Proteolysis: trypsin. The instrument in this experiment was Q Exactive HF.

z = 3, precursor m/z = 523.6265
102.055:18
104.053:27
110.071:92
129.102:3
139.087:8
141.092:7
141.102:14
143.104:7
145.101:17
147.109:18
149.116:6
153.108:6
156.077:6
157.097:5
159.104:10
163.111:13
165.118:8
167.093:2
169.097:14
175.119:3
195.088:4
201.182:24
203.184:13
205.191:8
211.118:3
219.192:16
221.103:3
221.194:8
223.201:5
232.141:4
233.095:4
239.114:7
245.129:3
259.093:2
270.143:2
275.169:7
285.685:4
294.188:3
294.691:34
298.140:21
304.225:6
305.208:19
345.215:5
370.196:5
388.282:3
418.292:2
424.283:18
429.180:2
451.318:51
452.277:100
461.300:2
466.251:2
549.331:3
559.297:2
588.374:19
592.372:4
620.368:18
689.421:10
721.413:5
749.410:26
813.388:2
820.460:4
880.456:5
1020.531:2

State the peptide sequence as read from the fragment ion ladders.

Precursor at m/z 523.6265 and 3+, hence neutral mass 1567.858 Da.

Stepping through the y ions from the C-terminus, beginning from water plus a proton (19.018):
y1 451.318: +432.300 = K(+304.21)
y2 588.374: +137.056 = H
y3 689.421: +101.047 = T
y4 820.460: +131.039 = M
y6 1020.531: +200.071 = a mass that would fit A + E
From the final y ion to the full peptide (MH+): 548.33 = a mass that would fit F + P, or L/I + M, after taking off the terminal +304.21

For the b series, read from the N-terminus and start from a proton (1.007):
b1 452.277: +451.270 = F with the terminal +304.21
b2 549.331: +97.054 = P
b3 620.368: +71.037 = A
b4 749.410: +129.042 = E
b5 880.456: +131.046 = M
What is left from the last b ion to MH+ less water: 670.40 = a gap of unknown composition

Match = (+304.21)-FPAEMTHK(+304.21), mass (calc.) = 1567.864 Da.

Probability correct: 99%
Peak identities:
  451.318 y1
  588.374 y2
  294.691 y2++
  689.421 y3
  345.215 y3++
  820.460 y4
  1020.531 y6
  559.297 y7++
  452.277 b1
  549.331 b2
  620.368 b3
  749.410 b4
  880.456 b5
  466.251 y5-H2O++
  424.283 a1
  592.372 a3
  721.413 a4
  141.102 internal-PA-CO
  169.097 internal-PA
  211.118 internal-TH-CO
  221.103 internal-TH-H2O
  233.095 internal-MT
  239.114 internal-TH
  298.140 internal-PAE
  429.180 internal-PAEM
  102.055 immonium E
  104.053 immonium M
  110.071 immonium H
  305.208 cleaved tag